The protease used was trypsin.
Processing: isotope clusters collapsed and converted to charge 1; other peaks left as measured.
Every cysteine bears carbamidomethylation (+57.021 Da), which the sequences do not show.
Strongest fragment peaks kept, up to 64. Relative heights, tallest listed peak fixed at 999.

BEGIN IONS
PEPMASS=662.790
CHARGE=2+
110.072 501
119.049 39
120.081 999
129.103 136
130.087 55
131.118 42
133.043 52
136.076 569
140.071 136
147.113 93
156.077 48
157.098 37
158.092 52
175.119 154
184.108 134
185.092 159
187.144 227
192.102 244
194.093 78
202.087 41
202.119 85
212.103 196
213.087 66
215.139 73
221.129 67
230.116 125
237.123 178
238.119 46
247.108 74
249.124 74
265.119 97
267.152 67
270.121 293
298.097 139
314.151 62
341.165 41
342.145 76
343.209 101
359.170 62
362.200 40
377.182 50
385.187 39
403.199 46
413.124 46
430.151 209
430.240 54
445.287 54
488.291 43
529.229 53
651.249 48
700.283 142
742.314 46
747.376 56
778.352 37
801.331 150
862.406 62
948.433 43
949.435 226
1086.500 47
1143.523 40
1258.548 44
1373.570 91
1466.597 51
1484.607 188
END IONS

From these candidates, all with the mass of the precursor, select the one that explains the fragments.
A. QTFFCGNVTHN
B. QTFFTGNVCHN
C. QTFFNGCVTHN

B. How many b and y ions match? 4 for A, 6 for B and 4 for C.

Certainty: 99%
Assignments: Imm-H 110.072, Imm-F 120.081, Imm-C(cam) 133.043, a2 202.119, b2-H2O 212.103, b2-NH3 213.087, b2 230.116, y2 270.121, b3-H2O 359.170, b3 377.182, y3-NH3 413.124, y3 430.151, y6 700.283, b7-H2O 778.352, y7 801.331